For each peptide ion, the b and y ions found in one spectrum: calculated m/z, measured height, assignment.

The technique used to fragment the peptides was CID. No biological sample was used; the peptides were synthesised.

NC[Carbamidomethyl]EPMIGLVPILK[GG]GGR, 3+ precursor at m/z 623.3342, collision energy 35
275.081 12 b2
289.162 7 y3
322.696 3 y5^2+
379.238 3 y6^2+
404.123 12 b3
427.764 100 y7^2+
477.298 11 y8^2+
501.176 4 b4
531.300 14 y4
533.840 5 y9^2+
562.351 6 y10^2+
632.217 3 b5
644.384 13 y5
684.413 3 y12^2+
732.940 83 y13^2+
745.301 6 b6
757.468 7 y6
790.420 5 b13^2+
797.461 45 y14^2+
802.322 25 b7
818.931 5 b14^2+
847.442 3 b15^2+
854.521 97 y7
877.476 5 y15^2+
915.406 32 b8
953.589 3 y8
1014.475 21 b9
1123.695 1 y10

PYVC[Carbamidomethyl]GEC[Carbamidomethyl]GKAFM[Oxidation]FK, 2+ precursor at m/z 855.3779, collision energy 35
261.123 20 b2
294.181 12 y2
360.192 22 b3
441.217 15 y3
520.222 18 b4
561.739 3 b10^2+
577.244 6 b5
588.285 23 y4
595.770 18 y10^2+
635.273 6 b11^2+
659.322 35 y5
675.786 40 y11^2+
706.286 32 b6
708.791 8 b12^2+
725.320 100 y12^2+
782.325 9 b13^2+
787.417 8 y6
806.852 34 y13^2+
844.439 20 y7
866.317 11 b7
923.339 8 b8
1004.469 43 y8
1051.434 34 b9
1122.471 22 b10
1133.512 9 y9
1190.533 49 y10
1269.539 26 b11
1350.564 43 y11
1416.574 12 b12
1449.632 12 y12
1563.643 2 b13

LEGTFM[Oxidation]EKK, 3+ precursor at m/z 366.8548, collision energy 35
243.134 16 b2
275.208 4 y2
349.681 2 y5^2+
428.715 100 y7^2+
493.237 31 y8^2+

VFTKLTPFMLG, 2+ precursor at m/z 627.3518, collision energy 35
189.123 6 y2
247.144 5 b2
320.164 4 y3
345.713 2 b6^2+
348.192 3 b3
453.760 1 y8^2+
467.232 2 y4
467.773 2 b8^2+
476.287 9 b4
504.283 3 y9^2+
533.294 59 b9^2+
564.285 77 y5
577.818 5 y10^2+
589.371 100 b5
665.333 16 y6
690.419 87 b6
778.417 2 y7
787.471 2 b7
906.512 2 y8
934.540 11 b8
1007.559 19 y9
1065.580 48 b9

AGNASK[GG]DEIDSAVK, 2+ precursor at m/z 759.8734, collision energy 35
243.109 6 b3
246.181 4 y2
314.146 14 b4
317.218 8 y3
401.178 6 b5
404.250 49 y4
500.738 9 b9^2+
519.277 53 y5
558.252 4 b10^2+
559.788 14 y9^2+
601.768 5 b11^2+
603.304 31 y10^2+
632.361 28 y6
637.286 16 b12^2+
638.823 45 y11^2+
643.316 43 b6
686.821 23 b13^2+
695.844 73 y12^2+
724.355 23 y13^2+
876.431 100 y8
887.385 17 b8
1000.469 27 b9
1115.496 33 b10
1118.569 45 y9
1202.528 10 b11
1205.601 60 y10
1273.566 10 b12
1276.638 9 y11
1372.634 20 b13
1390.681 8 y12

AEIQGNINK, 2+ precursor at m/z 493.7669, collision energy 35
201.087 37 b2
244.645 3 y4^2+
261.156 17 y2
314.171 27 b3
374.240 7 y3
393.727 100 y7^2+
442.230 23 b4
458.248 3 y8^2+
488.283 3 y4
545.304 70 y5
613.294 7 b6
673.363 63 y6
726.378 10 b7
786.447 57 y7
840.421 7 b8

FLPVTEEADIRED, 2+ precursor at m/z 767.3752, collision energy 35
261.160 2 b2
419.188 11 y3
532.273 6 y4
558.329 1 b5
636.335 3 b11^2+
637.299 100 y11^2+
647.299 5 y5
687.371 2 b6
693.841 1 y12^2+
700.856 7 b12^2+
718.337 4 y6
816.414 2 b7
847.379 4 y7
887.451 3 b8
976.422 3 y8
1002.478 4 b9
1077.469 7 y9
1115.562 8 b10
1271.663 5 b11
1273.591 11 y11

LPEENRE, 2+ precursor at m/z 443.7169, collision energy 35
211.144 4 b2
340.187 2 b3
370.190 2 b6^2+
387.175 100 y6^2+
418.204 3 y3
469.229 1 b4
547.247 5 y4
676.290 15 y5
773.342 7 y6

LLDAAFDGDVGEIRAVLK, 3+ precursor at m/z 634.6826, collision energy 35
227.175 4 b2
342.202 3 b3
413.239 2 b4
484.277 3 b5
492.814 2 y9^2+
578.838 4 y11^2+
709.886 27 y13^2+
745.404 20 y14^2+
746.372 4 b7
780.923 13 y15^2+
838.436 100 y16^2+
894.978 5 y17^2+

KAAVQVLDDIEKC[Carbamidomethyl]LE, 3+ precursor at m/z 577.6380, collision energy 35
261.145 5 y2
355.732 2 b7^2+
370.245 5 b4
396.202 2 y6^2+
413.245 2 b8^2+
421.175 2 y3
453.715 2 y7^2+
470.759 6 b9^2+
498.303 9 b5
511.229 5 y8^2+
527.301 16 b10^2+
549.270 9 y4
591.822 6 b11^2+
597.372 5 b6
655.869 5 b12^2+
678.313 22 y5
681.334 1 y11^2+
710.456 7 b7
735.885 62 b13^2+
766.387 6 y13^2+
791.397 6 y6
792.427 100 b14^2+
801.906 2 y14^2+
825.483 2 b8
906.424 1 y7
940.510 7 b9
1021.451 2 y8
1053.594 1 b10

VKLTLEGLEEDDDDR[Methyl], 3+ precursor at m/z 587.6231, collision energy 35
189.135 2 y1
228.171 2 b2
304.162 6 y2
325.125 3 y5^2+
341.255 2 b3
342.718 11 b6^2+
371.229 4 b7^2+
389.646 3 y6^2+
419.188 10 y3
427.771 4 b8^2+
442.302 4 b4
454.167 4 y7^2+
492.292 11 b9^2+
510.709 3 y8^2+
534.215 14 y4
539.220 23 y9^2+
555.386 11 b5
556.814 12 b10^2+
603.741 4 y10^2+
614.327 10 b11^2+
649.242 21 y5
660.284 6 y11^2+
671.840 3 b12^2+
684.429 9 b6
710.807 100 y12^2+
729.354 3 b13^2+
741.451 5 b7
767.349 13 y13^2+
778.285 22 y6
786.867 3 b14^2+
831.397 5 y14^2+
854.535 9 b8
907.328 8 y7
983.577 5 b9

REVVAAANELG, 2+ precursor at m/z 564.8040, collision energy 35
189.123 3 y2
385.219 2 b3
406.225 2 b8^2+
432.209 5 y4
470.746 58 b9^2+
484.288 8 b4
503.246 7 y5
527.288 100 b10^2+
555.325 10 b5
574.283 2 y6
626.362 12 b6
645.320 4 y7
697.399 13 b7
744.389 2 y8
811.442 4 b8
940.485 32 b9

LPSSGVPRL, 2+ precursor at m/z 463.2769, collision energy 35
211.144 7 b2
298.176 2 b3
358.208 1 y7^2+
385.256 15 y3
397.730 10 b8^2+
406.735 100 y8^2+
442.230 1 b5
484.324 4 y4
541.346 18 y5
628.378 11 y6
715.410 24 y7
812.462 3 y8

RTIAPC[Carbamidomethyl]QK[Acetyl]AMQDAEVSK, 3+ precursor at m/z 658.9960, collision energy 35
231.632 1 y4^2+
234.145 18 y2
258.156 4 b2
270.169 6 b5^2+
324.664 3 y6^2+
333.213 14 y3
350.184 2 b6^2+
371.240 12 b3
388.693 4 y7^2+
414.213 12 b7^2+
442.277 58 b4
454.213 19 y8^2+
462.256 15 y4
489.732 21 y9^2+
499.266 55 b8^2+
533.293 13 y5
534.785 72 b9^2+
539.330 5 b5
574.784 13 y10^2+
600.305 39 b10^2+
638.814 26 y11^2+
648.320 25 y6
699.361 8 b6
718.829 2 y12^2+
721.848 13 b12^2+
757.366 18 b13^2+
767.355 55 y13^2+
776.378 39 y7
802.874 15 y14^2+
821.887 42 b14^2+
827.419 9 b7
859.416 10 y15^2+
871.422 100 b15^2+
907.419 44 y8
909.940 4 y16^2+
914.938 40 b16^2+
978.456 41 y9
997.525 10 b8
1068.562 11 b9
1148.562 6 y10